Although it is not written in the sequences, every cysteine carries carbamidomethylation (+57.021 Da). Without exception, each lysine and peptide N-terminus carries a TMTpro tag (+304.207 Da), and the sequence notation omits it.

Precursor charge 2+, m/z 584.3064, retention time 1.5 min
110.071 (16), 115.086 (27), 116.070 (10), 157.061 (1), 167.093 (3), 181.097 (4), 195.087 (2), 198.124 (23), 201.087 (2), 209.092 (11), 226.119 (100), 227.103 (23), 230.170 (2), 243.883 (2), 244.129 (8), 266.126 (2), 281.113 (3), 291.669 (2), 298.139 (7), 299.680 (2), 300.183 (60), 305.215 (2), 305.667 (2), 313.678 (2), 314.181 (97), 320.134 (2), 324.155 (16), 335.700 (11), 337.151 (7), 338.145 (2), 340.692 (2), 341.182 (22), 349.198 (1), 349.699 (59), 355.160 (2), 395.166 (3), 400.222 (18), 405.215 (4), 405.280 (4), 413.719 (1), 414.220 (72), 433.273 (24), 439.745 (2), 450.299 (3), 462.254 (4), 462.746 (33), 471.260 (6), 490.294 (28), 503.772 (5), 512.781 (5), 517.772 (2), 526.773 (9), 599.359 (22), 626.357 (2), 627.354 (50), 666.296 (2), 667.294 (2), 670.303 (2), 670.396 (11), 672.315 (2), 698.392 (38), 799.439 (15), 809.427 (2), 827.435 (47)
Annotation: y2-H2O at 226.119, b5(2+) at 414.220, b4(2+) at 349.699, b3 at 627.354, b5 at 827.435, b4 at 698.392, b6(2+) at 462.746, b2 at 490.294, b1 at 433.273, y2-NH3 at 227.103, a3 at 599.359, y3 at 341.182, y3-NH3 at 324.155, immonium H at 110.071, a5 at 799.439, a4 at 670.396, y1 at 116.070, b7(2+) at 526.773, y2 at 244.129, int. EPQ-H2O at 337.151, int. AEP at 298.139, b5-H2O(2+) at 405.215, a1 at 405.280, int. GHAE at 395.166, int. GH-CO at 167.093, int. HAE at 338.145, tag ion at 305.215, int. GH at 195.087, int. EPQ at 355.160, b7-H2O(2+) at 517.772, b5-H2O at 809.427, b4-H2O(2+) at 340.692, int. GHA at 266.126, int. AE at 201.087, int. HAE-H2O at 320.134
Likeliest peptide: QGHAEPQP
P(correct): 0.99
Theoretical neutral mass: 1166.6005 Da
Protein match: Cytosolic acyl coenzyme A thioester hydrolase (ACOT7, O00154)
Organism: Homo sapiens
Stretches of unproven order: none

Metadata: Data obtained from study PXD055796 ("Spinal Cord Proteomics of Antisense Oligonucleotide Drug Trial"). The sample was prepared from Homo sapiens. Experimental condition: run type: fraction series; material: spinal cord tissue; extract: high-pH reversed-phase peptide fraction; fraction: 23. Proteolysis: trypsin. Acquisition details: instrument Orbitrap Astral, fragmentation HCD.